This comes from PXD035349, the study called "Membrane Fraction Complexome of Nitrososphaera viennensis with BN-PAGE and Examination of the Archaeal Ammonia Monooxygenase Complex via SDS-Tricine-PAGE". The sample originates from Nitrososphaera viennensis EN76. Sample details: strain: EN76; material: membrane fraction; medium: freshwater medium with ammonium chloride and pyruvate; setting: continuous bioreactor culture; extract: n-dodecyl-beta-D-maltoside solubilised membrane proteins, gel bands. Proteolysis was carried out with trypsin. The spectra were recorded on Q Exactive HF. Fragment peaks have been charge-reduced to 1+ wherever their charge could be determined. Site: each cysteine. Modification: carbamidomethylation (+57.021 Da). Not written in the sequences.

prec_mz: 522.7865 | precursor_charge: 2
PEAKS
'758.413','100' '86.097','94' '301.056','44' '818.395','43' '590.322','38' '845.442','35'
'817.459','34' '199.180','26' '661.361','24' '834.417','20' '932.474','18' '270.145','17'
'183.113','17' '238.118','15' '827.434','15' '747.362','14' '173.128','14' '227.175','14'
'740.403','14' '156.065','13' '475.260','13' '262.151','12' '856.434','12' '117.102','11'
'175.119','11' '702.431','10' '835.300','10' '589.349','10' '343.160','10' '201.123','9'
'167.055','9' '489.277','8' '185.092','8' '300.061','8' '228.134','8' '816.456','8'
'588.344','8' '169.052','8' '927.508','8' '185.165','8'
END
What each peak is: 175.119 (y1) | 747.362 (y6) | 818.395 (y7) | 227.175 (b2) | 199.180 (a2) | 86.097 (immonium L/I)
ID: LLASNLEER
Conf.: 0.90
Elemental formula: C44H77N13O16; Calculated monoisotopic mass: 1043.5611 Da; Precursor error: -2.6 ppm; Share of listed intensity explained: 25%; Backbone bonds with an ion: 3 of 8; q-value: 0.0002; Source protein: Putative sensor protein (NVIE_001950, A0A060HFL5)